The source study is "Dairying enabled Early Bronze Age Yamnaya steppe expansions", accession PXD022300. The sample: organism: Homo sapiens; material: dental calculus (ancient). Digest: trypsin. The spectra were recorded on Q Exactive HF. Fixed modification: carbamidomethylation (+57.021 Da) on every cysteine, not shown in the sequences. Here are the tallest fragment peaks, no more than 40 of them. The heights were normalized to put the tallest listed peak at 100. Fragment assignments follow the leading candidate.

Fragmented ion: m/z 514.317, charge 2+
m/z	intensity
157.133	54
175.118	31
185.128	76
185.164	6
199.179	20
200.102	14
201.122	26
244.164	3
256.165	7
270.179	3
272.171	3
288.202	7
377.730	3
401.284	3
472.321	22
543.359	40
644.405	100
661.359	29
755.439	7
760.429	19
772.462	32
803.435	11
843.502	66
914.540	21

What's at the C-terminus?
Arginine, i.e. R.

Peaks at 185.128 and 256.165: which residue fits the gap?
The gap equals 71.037 and corresponds to alanine (A), which has a residue mass of 71.037.

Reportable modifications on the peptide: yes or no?
No, nothing to report.

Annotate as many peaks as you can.
157.133 [a2]; 175.118 [y1]; 185.128 [b2]; 200.102 [AQ internal]; 256.165 [b3]; 288.202 [y2]; 377.730 [y7-H2O²⁺]; 401.284 [y3]; 472.321 [y4]; 543.359 [y5]; 644.405 [y6]; 755.439 [y7-NH3]; 772.462 [y7]; 843.502 [y8]; 914.540 [y9]

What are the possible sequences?
LAAQTAALLR [secure]

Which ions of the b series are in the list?
b2 and b3.

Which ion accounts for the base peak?
The m/z 644.405 peak is y6, meaning the last 6 residues (TAALLR), charge 1+.